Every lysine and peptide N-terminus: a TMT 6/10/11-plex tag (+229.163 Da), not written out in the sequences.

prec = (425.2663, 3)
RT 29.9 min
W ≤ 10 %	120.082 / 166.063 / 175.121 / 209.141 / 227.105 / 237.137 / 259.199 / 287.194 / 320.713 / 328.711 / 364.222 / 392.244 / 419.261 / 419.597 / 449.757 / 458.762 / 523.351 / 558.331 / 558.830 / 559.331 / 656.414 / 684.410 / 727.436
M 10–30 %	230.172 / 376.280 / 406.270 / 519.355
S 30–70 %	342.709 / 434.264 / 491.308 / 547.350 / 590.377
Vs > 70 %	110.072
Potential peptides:
1. GFIHVDK	0.99
Precursor error: +13.7 ppm | Explained intensity: 96% | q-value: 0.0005 | Stretches of unproven order: none
Peak labels: y1 +K = 376.280 | y2 +D = 491.308 | y3 +V = 590.377 | y4 +H = 727.436 | y4^2+ = 364.222 | b1 +G = 287.194 | b2 +F = 434.264 | b3 +I = 547.350 | b4 +H = 684.410 | b4^2+ = 342.709 | b5^2+ +V = 392.244 | b6^2+ +D = 449.757 | a1 = 259.199 | a2 = 406.270 | a3 = 519.355 | a4 = 656.414 | precursor-H2O^3+ = 419.261 | internal HV-CO = 209.141 | internal HV = 237.137 | immonium H = 110.072 | immonium F = 120.082 | cleaved tag = 230.172 | precursor-H2O^3+ M+1 = 419.597

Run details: Protein cleavage by trypsin. Fragmentation = HCD.